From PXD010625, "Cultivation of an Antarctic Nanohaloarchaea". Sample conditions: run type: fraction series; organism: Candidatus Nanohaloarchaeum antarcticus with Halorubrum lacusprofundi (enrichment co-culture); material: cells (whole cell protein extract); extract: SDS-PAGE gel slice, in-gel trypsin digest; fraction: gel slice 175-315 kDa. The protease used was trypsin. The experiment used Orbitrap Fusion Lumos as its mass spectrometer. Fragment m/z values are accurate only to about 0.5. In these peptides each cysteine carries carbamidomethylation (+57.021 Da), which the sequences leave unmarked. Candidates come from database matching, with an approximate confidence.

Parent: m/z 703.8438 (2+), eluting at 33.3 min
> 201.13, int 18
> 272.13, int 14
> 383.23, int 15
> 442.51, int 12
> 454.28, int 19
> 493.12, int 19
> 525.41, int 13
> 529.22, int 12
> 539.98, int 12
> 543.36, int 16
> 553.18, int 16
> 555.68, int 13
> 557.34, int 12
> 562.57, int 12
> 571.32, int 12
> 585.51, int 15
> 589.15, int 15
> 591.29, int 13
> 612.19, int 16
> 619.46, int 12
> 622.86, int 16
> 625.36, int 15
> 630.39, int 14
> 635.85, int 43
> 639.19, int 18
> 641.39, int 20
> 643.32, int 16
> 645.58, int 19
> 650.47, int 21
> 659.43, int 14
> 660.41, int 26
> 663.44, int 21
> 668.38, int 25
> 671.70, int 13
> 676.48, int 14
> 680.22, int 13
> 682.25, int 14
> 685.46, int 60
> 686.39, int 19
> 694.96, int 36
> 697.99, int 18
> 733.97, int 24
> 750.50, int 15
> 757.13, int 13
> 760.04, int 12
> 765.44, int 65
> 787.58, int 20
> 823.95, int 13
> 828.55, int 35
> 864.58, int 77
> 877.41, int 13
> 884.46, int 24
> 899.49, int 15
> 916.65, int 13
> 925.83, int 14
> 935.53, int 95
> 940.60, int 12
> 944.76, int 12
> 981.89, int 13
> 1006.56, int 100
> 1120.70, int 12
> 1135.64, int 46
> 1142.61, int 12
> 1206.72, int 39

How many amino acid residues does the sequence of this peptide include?
14 amino acid residues.

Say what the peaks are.
- y6, 650.47
- y7 +D, 765.44
- y8 +V, 864.58
- y9 +A, 935.53
- y10 +A, 1006.56
- y11 +E, 1135.64
- y12 +A, 1206.72
- b2 +EA, 201.13
- b3 +A, 272.13
- b6 +EAA, 543.36
- b4-H2O, 383.23
- b5-H2O, 454.28
- prec-H2O^2, 694.96

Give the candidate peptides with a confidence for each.
EAAEAAVDFADGLK
Probability correct: 0.99